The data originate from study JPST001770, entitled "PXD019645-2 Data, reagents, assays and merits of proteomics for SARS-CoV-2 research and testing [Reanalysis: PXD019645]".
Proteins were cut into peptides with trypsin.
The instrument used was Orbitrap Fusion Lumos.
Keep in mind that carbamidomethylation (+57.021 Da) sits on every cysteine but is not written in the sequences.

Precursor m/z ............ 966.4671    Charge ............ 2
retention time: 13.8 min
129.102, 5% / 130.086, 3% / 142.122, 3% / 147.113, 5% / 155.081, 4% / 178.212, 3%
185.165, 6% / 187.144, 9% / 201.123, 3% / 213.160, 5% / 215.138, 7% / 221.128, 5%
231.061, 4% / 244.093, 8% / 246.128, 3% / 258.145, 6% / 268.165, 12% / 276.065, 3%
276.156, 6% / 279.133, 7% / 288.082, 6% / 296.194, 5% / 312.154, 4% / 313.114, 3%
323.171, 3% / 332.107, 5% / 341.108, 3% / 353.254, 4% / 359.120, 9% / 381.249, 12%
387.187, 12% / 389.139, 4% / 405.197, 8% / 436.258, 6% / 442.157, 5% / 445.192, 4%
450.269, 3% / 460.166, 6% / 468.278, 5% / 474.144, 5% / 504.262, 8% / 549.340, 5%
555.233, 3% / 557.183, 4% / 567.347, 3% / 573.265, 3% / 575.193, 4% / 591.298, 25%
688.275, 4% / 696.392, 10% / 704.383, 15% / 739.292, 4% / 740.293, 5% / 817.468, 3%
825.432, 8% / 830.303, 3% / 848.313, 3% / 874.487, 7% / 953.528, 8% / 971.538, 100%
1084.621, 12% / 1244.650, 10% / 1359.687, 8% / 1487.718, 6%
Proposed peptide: ITDDGADCLPGLLSVEEK
P(correct): 0.99
Also possible: none close
Share of listed intensity explained: 75%; Bond coverage: 14 of 17; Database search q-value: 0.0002; Precursor neutral mass: 1930.920 Da; Order not fixed by the main ion series: I1-T2, G5-A6
Identified fragments: 971.538 (y9) | 591.298 (y5) | 704.383 (y6) | 387.187 (y3-H2O) | 268.165 (int LPG) | 1084.621 (y10) | 381.249 (int LPGL) | 1244.650 (y11) | 187.144 (a2) | 359.120 (int DDGA) | 1359.687 (y12) | 504.262 (y4) | 405.197 (y3) | 953.528 (y9-H2O) | 244.093 (int DGA) | 874.487 (y8) | 215.138 (b2) | 276.156 (y2) | 258.145 (y2-H2O) | 1487.718 (y14) | 288.082 (int DDG) | 332.107 (int TDD) | 147.113 (y1) | 468.278 (int PGLLS) | 129.102 (y1-H2O) | 688.275 (b7) | 231.061 (int DD) | 155.081 (int PG) | 312.154 (b3-H2O) | 445.192 (b4) | 276.065 (int DC) | 848.313 (b8) | 830.303 (b8-H2O) | 567.347 (int PGLLSV) | 555.233 (b6-H2O) | 817.468 (y7) | 130.086 (y1-NH3) | 201.123 (int LS)